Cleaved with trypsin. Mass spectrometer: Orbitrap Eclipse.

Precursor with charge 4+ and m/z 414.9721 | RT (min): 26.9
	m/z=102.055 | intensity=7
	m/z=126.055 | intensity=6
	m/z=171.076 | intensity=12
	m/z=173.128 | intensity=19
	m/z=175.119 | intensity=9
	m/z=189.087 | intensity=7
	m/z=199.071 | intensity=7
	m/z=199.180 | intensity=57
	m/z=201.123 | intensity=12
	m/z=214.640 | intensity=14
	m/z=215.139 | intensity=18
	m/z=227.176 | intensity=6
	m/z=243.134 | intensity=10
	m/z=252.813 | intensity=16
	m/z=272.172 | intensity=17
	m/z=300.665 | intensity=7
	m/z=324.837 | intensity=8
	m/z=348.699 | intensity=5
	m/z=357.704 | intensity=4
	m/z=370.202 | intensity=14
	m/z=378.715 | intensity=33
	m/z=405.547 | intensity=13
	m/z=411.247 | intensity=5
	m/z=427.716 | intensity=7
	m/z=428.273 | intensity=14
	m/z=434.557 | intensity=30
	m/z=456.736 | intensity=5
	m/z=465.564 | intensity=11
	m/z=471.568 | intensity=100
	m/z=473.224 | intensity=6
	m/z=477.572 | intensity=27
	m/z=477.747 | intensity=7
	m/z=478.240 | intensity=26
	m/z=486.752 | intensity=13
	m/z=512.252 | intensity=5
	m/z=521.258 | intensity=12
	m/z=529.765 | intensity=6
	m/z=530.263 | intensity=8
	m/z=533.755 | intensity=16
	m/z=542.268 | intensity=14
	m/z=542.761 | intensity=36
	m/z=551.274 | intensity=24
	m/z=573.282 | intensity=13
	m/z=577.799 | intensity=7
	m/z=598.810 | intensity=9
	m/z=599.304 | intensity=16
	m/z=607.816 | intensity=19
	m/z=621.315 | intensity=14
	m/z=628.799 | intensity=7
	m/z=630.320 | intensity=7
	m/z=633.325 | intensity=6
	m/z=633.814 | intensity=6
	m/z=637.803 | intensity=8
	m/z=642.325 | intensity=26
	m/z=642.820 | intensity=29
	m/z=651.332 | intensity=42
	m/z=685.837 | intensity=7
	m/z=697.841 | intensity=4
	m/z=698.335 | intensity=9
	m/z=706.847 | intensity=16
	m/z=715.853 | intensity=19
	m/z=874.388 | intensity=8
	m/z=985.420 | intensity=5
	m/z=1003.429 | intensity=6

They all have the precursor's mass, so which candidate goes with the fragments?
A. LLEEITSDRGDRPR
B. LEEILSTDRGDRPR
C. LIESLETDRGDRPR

Option: C; peptide: LIESLETDRGDRPR. Tally of matched b and y ions: 13 for A, 11 for B and 17 for C.

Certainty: almost certain
Matched peaks:
mz,ion
102.055,Imm-E
173.128,int. SL-CO
175.119,y1
199.180,a2
201.123,int. SL
214.640,y3^2+
215.139,int. IE-CO
227.176,b2
243.134,int. IE
252.813,y6^3+
272.172,y2
300.665,y5^2+
324.837,y8^3+
370.202,y6-NH3^2+
378.715,y6^2+
405.547,y10^3+
411.247,y3-NH3
427.716,y7-NH3^2+
428.273,y3
434.557,y11^3+
477.572,y12^3+
477.747,y8-H2O^2+
478.240,y8-NH3^2+
486.752,y8^2+
542.268,y9-H2O^2+
542.761,y9-NH3^2+
551.274,y9^2+
598.810,y10-H2O^2+
599.304,y10-NH3^2+
607.816,y10^2+
642.325,y11-H2O^2+
642.820,y11-NH3^2+
651.332,y11^2+
706.847,y12-H2O^2+
715.853,y12^2+